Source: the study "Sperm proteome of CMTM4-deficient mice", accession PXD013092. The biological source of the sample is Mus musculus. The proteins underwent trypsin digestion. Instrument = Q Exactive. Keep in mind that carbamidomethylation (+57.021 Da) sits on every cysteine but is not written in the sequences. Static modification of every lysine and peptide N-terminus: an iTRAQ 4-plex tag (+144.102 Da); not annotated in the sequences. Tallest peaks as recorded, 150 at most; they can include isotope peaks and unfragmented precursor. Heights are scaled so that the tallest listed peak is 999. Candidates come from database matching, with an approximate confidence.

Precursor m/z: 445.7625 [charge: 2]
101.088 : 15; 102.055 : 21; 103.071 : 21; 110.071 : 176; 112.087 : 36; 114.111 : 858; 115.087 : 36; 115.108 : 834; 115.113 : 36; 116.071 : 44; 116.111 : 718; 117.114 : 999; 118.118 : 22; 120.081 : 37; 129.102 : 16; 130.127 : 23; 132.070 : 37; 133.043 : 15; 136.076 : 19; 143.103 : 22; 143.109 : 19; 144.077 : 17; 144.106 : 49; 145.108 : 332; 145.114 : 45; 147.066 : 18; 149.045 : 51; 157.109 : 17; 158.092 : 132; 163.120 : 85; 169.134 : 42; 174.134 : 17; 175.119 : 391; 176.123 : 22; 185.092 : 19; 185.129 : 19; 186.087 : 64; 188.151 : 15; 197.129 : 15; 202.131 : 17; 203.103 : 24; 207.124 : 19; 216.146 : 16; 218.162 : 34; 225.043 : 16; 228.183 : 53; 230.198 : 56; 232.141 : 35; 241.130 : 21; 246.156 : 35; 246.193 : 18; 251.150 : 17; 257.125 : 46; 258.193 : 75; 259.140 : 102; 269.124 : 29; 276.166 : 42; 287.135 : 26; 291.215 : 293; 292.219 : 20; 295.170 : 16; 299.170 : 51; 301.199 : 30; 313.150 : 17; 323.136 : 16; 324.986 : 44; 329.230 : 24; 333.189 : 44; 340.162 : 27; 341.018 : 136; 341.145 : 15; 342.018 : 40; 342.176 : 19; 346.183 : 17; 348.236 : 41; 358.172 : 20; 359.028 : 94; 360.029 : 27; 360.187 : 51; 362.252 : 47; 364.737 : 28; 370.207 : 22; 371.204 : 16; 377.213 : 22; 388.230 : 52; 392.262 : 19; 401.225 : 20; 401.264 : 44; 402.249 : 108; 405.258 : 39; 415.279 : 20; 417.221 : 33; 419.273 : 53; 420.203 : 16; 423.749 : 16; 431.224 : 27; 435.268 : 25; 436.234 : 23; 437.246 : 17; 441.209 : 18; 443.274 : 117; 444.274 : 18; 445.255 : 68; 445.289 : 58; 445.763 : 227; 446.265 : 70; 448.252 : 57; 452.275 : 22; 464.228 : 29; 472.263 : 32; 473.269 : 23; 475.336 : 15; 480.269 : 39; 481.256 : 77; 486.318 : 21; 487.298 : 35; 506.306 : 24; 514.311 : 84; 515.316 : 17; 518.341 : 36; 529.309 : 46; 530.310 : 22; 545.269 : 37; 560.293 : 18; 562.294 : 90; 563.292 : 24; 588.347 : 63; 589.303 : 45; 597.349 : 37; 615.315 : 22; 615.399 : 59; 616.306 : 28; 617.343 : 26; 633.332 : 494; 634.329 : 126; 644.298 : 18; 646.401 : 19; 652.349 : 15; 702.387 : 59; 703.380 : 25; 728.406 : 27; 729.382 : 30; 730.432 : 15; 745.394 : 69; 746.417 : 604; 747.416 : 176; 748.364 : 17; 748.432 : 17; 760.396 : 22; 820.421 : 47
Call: IANATTR (0.99)
Monoisotopic mass: 889.5103 Da
Cleavages seen: 6 of 6
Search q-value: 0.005
From protein: Hydroxyacyl-coenzyme A dehydrogenase, mitochondrial (Hadh, Q61425)
Position in protein: 156-162
Neutral mass: 889.510 Da
Specificity: one end was not made by the enzyme
What each peak is:
ion	m/z
y_1	175.119
y_2	276.166
y_3	377.213
y_4	448.252
y_5	562.294
y_6	633.332
b_1	258.193
b_2	329.230
b_3	443.274
b_4	514.311
y_1-H2O	157.109
y_1-NH3	158.092
y_2-NH3	259.140
y_3-NH3	360.187
y_4-NH3	431.224
y_5-NH3	545.269
y_6-H2O	615.315
y_6-NH3	616.306
b_5-H2O	597.349
a_1	230.198
a_3	415.279
a_4	486.318
p-NH3 2+	437.246
p 2+	445.763
ANA internal	257.125
NAT-H2O internal	269.124
NAT internal	287.135
ANAT internal	358.172
immonium R-NH3	112.087
intact tag	145.108
tag reporter	114.111
tag reporter	115.108
tag reporter	115.113
tag reporter	116.111
tag reporter	117.114
tag reporter M+1	118.118
y_1 M+1	176.123
b_3 M+1	444.274
p 2+ M+1	446.265
b_4 M+1	515.316
y_5 M+1	563.292